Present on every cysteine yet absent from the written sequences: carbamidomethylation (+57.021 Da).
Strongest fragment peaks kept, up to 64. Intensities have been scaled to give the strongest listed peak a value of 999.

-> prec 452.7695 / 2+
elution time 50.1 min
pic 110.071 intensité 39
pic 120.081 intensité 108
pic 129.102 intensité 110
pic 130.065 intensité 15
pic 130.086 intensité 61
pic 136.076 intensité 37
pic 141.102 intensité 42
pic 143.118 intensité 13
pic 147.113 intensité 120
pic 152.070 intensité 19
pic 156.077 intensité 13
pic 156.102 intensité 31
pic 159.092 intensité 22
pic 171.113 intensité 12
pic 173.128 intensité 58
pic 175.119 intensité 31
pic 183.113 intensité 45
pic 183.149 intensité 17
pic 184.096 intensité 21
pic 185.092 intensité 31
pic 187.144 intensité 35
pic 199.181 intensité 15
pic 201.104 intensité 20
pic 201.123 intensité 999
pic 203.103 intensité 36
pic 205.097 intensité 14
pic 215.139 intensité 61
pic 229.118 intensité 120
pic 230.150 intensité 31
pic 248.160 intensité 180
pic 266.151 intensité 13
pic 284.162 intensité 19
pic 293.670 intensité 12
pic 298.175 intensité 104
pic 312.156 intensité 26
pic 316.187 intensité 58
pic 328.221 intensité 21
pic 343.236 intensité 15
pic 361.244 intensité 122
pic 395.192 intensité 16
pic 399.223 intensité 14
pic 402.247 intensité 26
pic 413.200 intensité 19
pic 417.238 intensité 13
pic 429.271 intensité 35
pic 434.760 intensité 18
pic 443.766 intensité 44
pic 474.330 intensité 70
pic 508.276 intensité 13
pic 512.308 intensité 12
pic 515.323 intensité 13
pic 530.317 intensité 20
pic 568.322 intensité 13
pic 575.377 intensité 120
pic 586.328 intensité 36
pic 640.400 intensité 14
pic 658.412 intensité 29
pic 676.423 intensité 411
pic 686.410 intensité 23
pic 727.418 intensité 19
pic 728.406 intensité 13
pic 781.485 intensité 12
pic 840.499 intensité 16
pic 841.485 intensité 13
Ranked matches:
  DLTTILTK [confident, 99%]
Modified residues: none; Calculated monoisotopic mass: 903.5277 Da; Mass error: -3.6 ppm; Intensity explained: 76%; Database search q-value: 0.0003; Precursor neutral mass: 903.524 Da; Residues the ladder does not order: D1-L2
Peak annotations:
y1-H2O	129.102
y1-NH3	130.086
y1	147.113
TT-H2O internal	185.092
LT-CO internal	187.144
a2	201.123
TT internal	203.103
LT internal	215.139
b2	229.118
y2-H2O	230.150
y2	248.160
LTT-H2O internal	298.175
b3-H2O	312.156
LTT internal	316.187
TIL internal	328.221
y3-H2O	343.236
y3	361.244
b4-H2O	413.200
LTTI internal	429.271
precursor-H2O++	443.766
y4	474.330
y5	575.377
y6-H2O	658.412
y6	676.423

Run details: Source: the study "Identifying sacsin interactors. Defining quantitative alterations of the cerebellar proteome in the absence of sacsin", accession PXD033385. The study's record names Homo sapiens and Mus musculus. Recorded for this sample: strain: C57BL/6; material: cerebellum; genotype: wild type; extract: whole tissue lysate (8 M urea); method: Orbitrap Exploris 480. Proteins were cut into peptides with trypsin. MS2 fragmentation method: HCD.